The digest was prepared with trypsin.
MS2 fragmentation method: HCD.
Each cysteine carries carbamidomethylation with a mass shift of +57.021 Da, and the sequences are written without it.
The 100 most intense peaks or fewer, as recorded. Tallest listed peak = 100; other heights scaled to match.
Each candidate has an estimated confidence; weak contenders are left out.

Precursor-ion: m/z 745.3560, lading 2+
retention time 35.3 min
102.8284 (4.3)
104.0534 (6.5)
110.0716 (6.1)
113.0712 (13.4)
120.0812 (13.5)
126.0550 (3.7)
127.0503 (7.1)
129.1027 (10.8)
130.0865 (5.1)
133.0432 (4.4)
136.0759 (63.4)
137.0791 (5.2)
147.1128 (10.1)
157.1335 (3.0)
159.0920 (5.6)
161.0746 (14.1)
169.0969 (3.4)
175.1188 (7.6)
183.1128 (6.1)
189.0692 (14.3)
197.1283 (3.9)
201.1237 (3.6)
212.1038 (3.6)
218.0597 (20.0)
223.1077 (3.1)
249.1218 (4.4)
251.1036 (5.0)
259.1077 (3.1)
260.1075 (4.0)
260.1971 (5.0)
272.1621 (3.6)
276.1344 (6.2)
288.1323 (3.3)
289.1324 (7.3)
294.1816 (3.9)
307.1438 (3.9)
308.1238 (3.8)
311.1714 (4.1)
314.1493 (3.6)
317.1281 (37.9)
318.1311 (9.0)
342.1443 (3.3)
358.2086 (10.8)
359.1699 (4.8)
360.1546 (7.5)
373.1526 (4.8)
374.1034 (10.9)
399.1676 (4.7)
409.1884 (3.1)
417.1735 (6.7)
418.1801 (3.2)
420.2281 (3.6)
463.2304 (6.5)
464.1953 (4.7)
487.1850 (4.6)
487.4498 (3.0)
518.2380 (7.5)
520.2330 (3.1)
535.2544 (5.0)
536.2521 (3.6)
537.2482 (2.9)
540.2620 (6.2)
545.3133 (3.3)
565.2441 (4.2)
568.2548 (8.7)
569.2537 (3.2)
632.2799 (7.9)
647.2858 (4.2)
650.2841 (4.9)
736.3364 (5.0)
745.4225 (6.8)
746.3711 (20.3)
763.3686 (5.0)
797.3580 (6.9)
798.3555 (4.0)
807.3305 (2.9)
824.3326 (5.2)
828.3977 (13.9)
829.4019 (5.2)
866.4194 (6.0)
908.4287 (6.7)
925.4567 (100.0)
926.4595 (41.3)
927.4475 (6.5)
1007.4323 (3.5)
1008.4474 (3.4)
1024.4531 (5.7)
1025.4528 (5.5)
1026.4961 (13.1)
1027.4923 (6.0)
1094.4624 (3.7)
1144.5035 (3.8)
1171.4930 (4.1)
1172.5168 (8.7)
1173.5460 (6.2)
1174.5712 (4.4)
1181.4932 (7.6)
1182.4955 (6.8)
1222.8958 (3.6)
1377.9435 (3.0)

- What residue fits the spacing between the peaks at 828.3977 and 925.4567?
  Gap: 97.0590 | Match: proline (P) | Residue mass: 97.0528

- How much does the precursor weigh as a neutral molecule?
  From (m/z − 1.00728) × 2 we get 1488.697 Da.

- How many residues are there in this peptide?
  The peptide is 13 residues long.

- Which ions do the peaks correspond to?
  y1 147.1128, y3 358.2086, y4 518.2380, y5 632.2799, y7 828.3977, y8 925.4567, y8++ 463.2304, y9 1026.4961, b2 189.0692, b3 317.1281, b4 464.1953, b5 565.2441, y1-H2O 129.1027, y1-NH3 130.0865, y8-NH3 908.4287, a2 161.0746, a3 289.1324, a5 537.2482, prec-H2O++ 736.3364, internal PPV 294.1816, internal PVN 311.1714, internal PPVNC 568.2548, imm(M) 104.0534, imm(F) 120.0812, imm(C(cam)) 133.0432, b3 iso1 318.1311, internal PPVNC iso1 569.2537, y7 iso1 829.4019, y8 iso1 926.4595, y9 iso1 1027.4923

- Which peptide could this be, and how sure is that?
  GMQFTPPVNCPNK
Posterior probability: 0.90

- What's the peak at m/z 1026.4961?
  That's y9 at m/z 1026.4961, in other words the last 9 residues (TPPVNCPNK), charge 1+.